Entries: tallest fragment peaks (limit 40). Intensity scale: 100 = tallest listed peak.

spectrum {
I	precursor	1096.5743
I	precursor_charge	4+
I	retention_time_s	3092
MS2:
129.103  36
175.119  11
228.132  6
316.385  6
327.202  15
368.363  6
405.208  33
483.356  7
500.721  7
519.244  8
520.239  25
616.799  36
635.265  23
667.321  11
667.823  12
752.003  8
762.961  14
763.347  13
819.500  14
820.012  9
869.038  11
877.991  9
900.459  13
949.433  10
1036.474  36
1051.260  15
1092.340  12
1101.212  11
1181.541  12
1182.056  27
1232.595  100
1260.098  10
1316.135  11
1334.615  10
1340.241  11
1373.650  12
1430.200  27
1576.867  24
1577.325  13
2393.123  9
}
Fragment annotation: y1 +R = 175.119, y3 +TE = 405.208, y4 +D = 520.239, y5 +D = 635.265, y6 +K = 763.347, y7 +W = 949.433, y8 +S = 1036.474, y10 +PV = 1232.595, y10(2+) = 616.799, y11(2+) +T = 667.321, y19(2+) = 1181.541, y23(2+) = 1373.650, y24(2+) +I = 1430.200, y28(3+) = 1101.212, b14(2+) = 762.961, b15(2+) +I = 819.500, b16(2+) +V = 869.038, b24(2+) = 1340.241, y11(2+) M+1 = 667.823
Top candidate: LKGLVSIKDKSQQVIVQ[+0.9840]GVHELYDLEETPVSWKDDTER - probable
PTMs: deamidation on Q17; Molecular formula: C194H312N50O65; Share of listed intensity explained: 62%; Precursor neutral mass: 4382.268 Da; Order taken from the database: L1-K10, S11-V14, Q17-V19, H20-D24, L25-E27, P29-V30, T36-E37

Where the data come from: The sample was sourced from Homo sapiens. Protease used: trypsin. Which fragmentation method? HCD.